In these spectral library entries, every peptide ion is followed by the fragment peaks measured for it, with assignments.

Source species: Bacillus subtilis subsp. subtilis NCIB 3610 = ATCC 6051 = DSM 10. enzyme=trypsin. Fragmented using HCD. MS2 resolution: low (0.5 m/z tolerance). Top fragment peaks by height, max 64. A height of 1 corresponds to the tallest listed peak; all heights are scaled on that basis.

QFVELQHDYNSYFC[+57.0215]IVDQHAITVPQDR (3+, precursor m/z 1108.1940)
(209.07; 0.07)
(226.19; 0.06)
(229.08; 0.09)
(231.17; 0.06)
(248.20; 0.19) = a_2
(249.03; 0.10)
(258.18; 0.08) = y_4++ or b_2-H2O
(276.15; 0.17) = b_2
(320.14; 0.08)
(330.20; 0.08)
(357.10; 0.08) = b_3-H2O
(358.16; 0.19) = b_3-NH3 or y_6++
(359.22; 0.06)
(375.38; 0.17) = b_3
(381.21; 0.06)
(486.24; 0.12) = b_4-H2O
(487.20; 0.17) = b_4-NH3
(488.26; 0.08)
(497.95; 0.09)
(504.11; 0.13) = b_4
(515.19; 1.00) = y_4
(516.20; 0.29) = y_4 M+1
(518.82; 0.21) = y_9++
(574.15; 0.23)
(583.47; 0.06)
(599.23; 0.09) = b_5-H2O
(600.21; 0.06)
(614.34; 0.17) = y_5
(615.22; 0.15)
(617.29; 0.07) = b_5
(640.27; 0.07) = y_11++
(663.91; 0.06)
(672.07; 0.06)
(672.79; 0.05)
(681.37; 0.07) = b_11++
(690.37; 0.05)
(715.29; 0.50) = y_6
(716.17; 0.11) = y_6 M+1
(745.33; 0.08) = b_6
(746.20; 0.06)
(748.67; 0.07)
(818.03; 0.08)
(826.87; 0.08)
(828.36; 0.49) = y_7
(829.42; 0.20) = y_7 M+1
(837.72; 0.08)
(860.57; 0.07)
(862.41; 0.11)
(864.31; 0.06)
(899.36; 0.55) = y_8
(900.37; 0.33) = y_8 M+1
(979.20; 0.06)
(980.26; 0.10)
(983.80; 0.05)
(1036.51; 0.26) = y_9
(1037.44; 0.07) = y_9 M+1
(1038.28; 0.07)
(1096.69; 0.08)
(1099.59; 0.14)
(1102.87; 0.74)
(1147.42; 0.07)
(1148.55; 0.06)
(1164.59; 0.15) = y_10
(1191.23; 0.06)
Confidence in the match: 99%

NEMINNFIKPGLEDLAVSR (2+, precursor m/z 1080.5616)
(213.11; 0.03)
(216.05; 0.04) = a_2
(229.03; 0.05)
(242.16; 0.02)
(244.10; 0.22) = b_2 or y_2-H2O
(245.12; 0.04)
(262.17; 0.07) = y_2
(342.09; 0.03)
(347.11; 0.04) = a_3
(357.20; 0.03) = b_3-H2O
(358.18; 0.04) = b_3-NH3
(359.09; 0.04)
(361.09; 0.03) = y_3
(375.13; 0.34) = b_3
(376.14; 0.10) = b_3 M+1
(401.18; 0.02)
(432.19; 0.03) = y_4
(472.17; 0.04)
(488.16; 0.07) = b_4
(489.11; 0.09)
(545.28; 0.26) = y_5
(546.29; 0.03) = y_5 M+1
(584.91; 0.02)
(593.09; 0.02)
(601.19; 0.02)
(602.19; 0.06) = b_5
(603.11; 0.04)
(620.16; 0.03)
(660.21; 0.07) = y_6
(671.10; 0.03)
(682.19; 0.04)
(699.10; 0.06)
(705.19; 0.02)
(715.20; 0.03)
(716.18; 0.09) = b_6
(733.07; 0.03)
(780.46; 0.02)
(801.09; 0.02)
(818.20; 0.04)
(819.37; 0.03)
(828.03; 0.02)
(829.08; 0.05)
(837.04; 0.05) = y_15++
(846.17; 0.11) = b_7-NH3
(847.27; 0.02) = b_7-NH3 M+1
(863.29; 0.12) = b_7
(864.36; 0.02) = b_7 M+1
(893.57; 0.05) = y_16++
(931.38; 0.03)
(942.39; 0.03) = y_9-NH3
(959.60; 0.26) = y_9
(976.27; 0.03)
(977.35; 0.03)
(1028.46; 0.02)
(1038.40; 0.03)
(1039.37; 0.03)
(1056.49; 1.00) = y_10
(1057.56; 0.26) = y_10 M+1
(1071.83; 0.11) = precursor-H2O++
(1072.54; 0.11) = precursor-NH3++
(1178.45; 0.04)
(1183.99; 0.02)
(1184.61; 0.30) = y_11
(1185.63; 0.15) = y_11 M+1
Confidence in the match: 99%

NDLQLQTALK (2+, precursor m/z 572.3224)
(201.13; 0.25)
(202.16; 0.30)
(212.07; 0.12) = b_2-H2O
(213.10; 0.18) = b_2-NH3
(225.18; 0.11)
(226.19; 0.11)
(229.07; 0.11)
(230.08; 1.00) = b_2
(231.09; 0.12)
(242.08; 0.33) = y_2-H2O
(260.17; 0.22) = y_2
(283.11; 0.10)
(284.20; 0.15)
(288.15; 0.11)
(298.24; 0.14)
(315.21; 0.10) = a_3
(325.08; 0.21) = b_3-H2O
(326.09; 0.25) = b_3-NH3
(331.24; 0.23) = y_3
(342.21; 0.19)
(343.17; 0.73) = b_3
(344.12; 0.15)
(359.15; 0.12)
(360.19; 0.10)
(367.14; 0.12)
(370.22; 0.11)
(372.19; 0.24)
(376.13; 0.15)
(385.07; 0.10)
(397.27; 0.10)
(414.20; 0.18) = y_4-H2O
(426.26; 0.14)
(429.09; 0.11)
(432.18; 0.39) = y_4
(436.06; 0.12)
(437.20; 0.11)
(439.78; 0.11)
(443.18; 0.14) = a_4
(454.06; 0.19) = b_4-NH3
(457.19; 0.12)
(471.12; 0.20) = b_4
(507.20; 0.14)
(524.25; 0.11)
(527.16; 0.11)
(542.17; 0.17)
(543.24; 0.17)
(544.20; 0.13)
(554.15; 0.31)
(555.14; 0.19)
(560.33; 0.40) = y_5
(561.30; 0.12) = y_5 M+1
(563.74; 0.13)
(596.11; 0.15)
(673.30; 0.92) = y_6
(674.40; 0.20) = y_6 M+1
(683.17; 0.11)
(751.63; 0.11)
(784.49; 0.44)
(801.44; 0.75) = y_7
(802.49; 0.28) = y_7 M+1
(914.43; 0.46) = y_8
(915.46; 0.18) = y_8 M+1
(1039.62; 0.22)
(1040.56; 0.14)
Confidence in the match: 99%

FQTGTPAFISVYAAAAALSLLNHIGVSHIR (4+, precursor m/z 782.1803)
(201.10; 0.29)
(214.13; 0.22)
(233.07; 0.24)
(242.14; 0.28)
(261.18; 0.34)
(272.11; 0.44)
(276.23; 0.55) = b_2
(277.10; 0.27)
(288.08; 0.33) = y_2
(306.08; 0.27) = y_5++
(368.97; 0.23)
(385.14; 0.47)
(419.28; 0.24)
(456.33; 0.27)
(484.27; 0.42)
(498.25; 0.29)
(499.00; 0.24)
(512.36; 0.33) = y_4
(517.36; 0.50)
(522.18; 0.29)
(523.16; 0.46)
(526.12; 0.29)
(535.15; 0.31) = b_5
(566.40; 0.30)
(573.25; 0.28) = y_10++
(598.03; 0.65)
(601.19; 0.22)
(635.34; 0.49)
(637.16; 0.26)
(644.05; 0.31)
(645.28; 0.25)
(648.19; 0.25)
(651.59; 0.31)
(668.36; 0.40) = y_6
(669.24; 0.64)
(670.02; 0.24)
(673.49; 0.38) = y_12++
(685.39; 0.27) = b_7-H2O
(692.30; 0.34)
(703.41; 0.27) = b_7
(729.93; 0.23) = y_13++
(750.79; 0.24)
(757.25; 0.29)
(764.40; 0.39)
(765.44; 0.56) = y_14++
(766.28; 0.34)
(801.13; 0.63) = y_15++
(824.11; 0.25)
(832.20; 0.27) = y_24+++ or b_8-H2O
(836.86; 0.42) = y_16++
(864.24; 0.36)
(865.50; 0.22)
(871.88; 0.39) = y_17++
(872.55; 0.52)
(873.20; 0.30)
(887.38; 0.26)
(908.17; 0.31)
(989.13; 1.00) = y_19++
(990.21; 0.41)
(1032.38; 0.35) = y_9
(1033.46; 0.55)
(1082.31; 0.30) = y_21++
(1145.47; 0.30) = y_10
(1149.46; 0.28) = b_11
Confidence in the match: 99%